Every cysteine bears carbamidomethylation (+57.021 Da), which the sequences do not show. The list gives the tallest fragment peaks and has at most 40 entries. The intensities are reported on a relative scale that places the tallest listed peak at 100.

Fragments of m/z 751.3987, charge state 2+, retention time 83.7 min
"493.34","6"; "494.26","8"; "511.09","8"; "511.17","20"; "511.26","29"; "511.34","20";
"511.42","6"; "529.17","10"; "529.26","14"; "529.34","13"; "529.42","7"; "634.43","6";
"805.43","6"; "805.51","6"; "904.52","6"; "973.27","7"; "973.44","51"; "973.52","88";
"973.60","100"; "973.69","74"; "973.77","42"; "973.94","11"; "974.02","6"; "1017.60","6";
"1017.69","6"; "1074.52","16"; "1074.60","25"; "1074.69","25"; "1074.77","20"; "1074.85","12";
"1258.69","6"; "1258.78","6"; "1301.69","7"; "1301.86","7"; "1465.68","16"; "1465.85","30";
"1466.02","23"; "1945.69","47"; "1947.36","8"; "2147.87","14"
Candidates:
* EANLTPLEYLNPK - 90%
Mods: none
Chemical formula: C68H108N16O22
Precursor mass error: +0.3 ppm
Matched intensity: 23%
Bond coverage: 5 of 12
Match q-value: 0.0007
Protein match: Methionine--tRNA ligase (metG, A0AAE2EI81)
Measured neutral mass: 1500.783 Da
Order not fixed by the main ion series: E1-A2, N3-L4, P6-E8, Y9-N11, P12-K13
Peak identities: b(5)-H2O 511.26, b(5) 529.26, y(5) 634.43, y(8) 973.60, y(9) 1074.69, b(11) 1258.78, y(11) 1301.86

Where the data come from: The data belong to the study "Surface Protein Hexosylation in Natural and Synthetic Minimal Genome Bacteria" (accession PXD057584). Organisms in this study: Mycoplasmoides genitalium G37 and Mycoplasma mycoides subsp. capri str. GM12. The sample: strain: JCVI-Syn3A; material: membrane-enriched cell fraction; genotype: synthetic minimal genome; medium: SP4 medium with 3 mg/mL maltose; time: stationary phase; extract: trypsin/Lys-C digest, C18 cleanup. Enzyme: trypsin. The experiment used LTQ Orbitrap Velos Pro as its mass spectrometer. MS2 resolution: low (0.5 m/z tolerance).